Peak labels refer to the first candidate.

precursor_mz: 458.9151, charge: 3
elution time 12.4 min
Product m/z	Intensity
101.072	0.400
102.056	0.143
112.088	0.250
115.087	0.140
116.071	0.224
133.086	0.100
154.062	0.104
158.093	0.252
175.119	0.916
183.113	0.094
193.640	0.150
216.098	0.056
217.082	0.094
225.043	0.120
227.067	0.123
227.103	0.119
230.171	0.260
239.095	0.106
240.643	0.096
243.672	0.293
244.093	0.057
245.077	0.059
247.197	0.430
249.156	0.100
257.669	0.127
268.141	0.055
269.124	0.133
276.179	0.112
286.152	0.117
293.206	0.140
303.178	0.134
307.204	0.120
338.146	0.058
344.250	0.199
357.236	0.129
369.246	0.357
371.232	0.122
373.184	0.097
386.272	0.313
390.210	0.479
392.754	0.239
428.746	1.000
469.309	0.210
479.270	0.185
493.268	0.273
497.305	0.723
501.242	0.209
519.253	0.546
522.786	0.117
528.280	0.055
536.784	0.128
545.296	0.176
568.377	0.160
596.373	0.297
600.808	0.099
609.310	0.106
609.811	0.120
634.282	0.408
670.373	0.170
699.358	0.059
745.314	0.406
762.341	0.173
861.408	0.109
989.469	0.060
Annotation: 101.072 (Q immonium), 102.056 (E immonium), 112.088 (R-NH3 immonium), 158.093 (y_1-NH3), 175.119 (y_1), 193.640 (b_1^2), 216.098 (internal-SQ), 217.082 (internal-ES), 227.067 (internal-DE-H2O), 230.171 (whole tag), 244.093 (internal-QD), 245.077 (internal-DE), 249.156 (b_2-NH3^2), 257.669 (b_2^2), 286.152 (y_2-NH3), 303.178 (y_2), 307.204 (b_3^2), 371.232 (b_4^2), 373.184 (y_3-NH3), 386.272 (b_1), 390.210 (y_3), 428.746 (b_5^2), 493.268 (b_6^2), 497.305 (b_2-NH3), 501.242 (y_4-H2O), 519.253 (y_4), 536.784 (b_7^2), 596.373 (b_3-NH3), 600.808 (b_8^2), 634.282 (y_5), 745.314 (y_6-NH3), 762.341 (y_6), 861.408 (y_7), 989.469 (y_8)
Peptide: (tmt)-RQVQDESQR (near certain, 99%)
Mods: a TMT 6/10/11-plex tag on the N-terminus; Chemical formula: C52[13C]4H96N19[15N]O20; Precursor error: +1.5 ppm; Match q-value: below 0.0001; From protein: Plectin (Plec, Q9QXS1); Observed mass: 1373.723 Da

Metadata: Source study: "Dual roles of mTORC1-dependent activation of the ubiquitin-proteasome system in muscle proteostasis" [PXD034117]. The sample under study is from Mus musculus. For digestion, trypsin was used. The mass spectrometer used for acquisition was Q Exactive HF.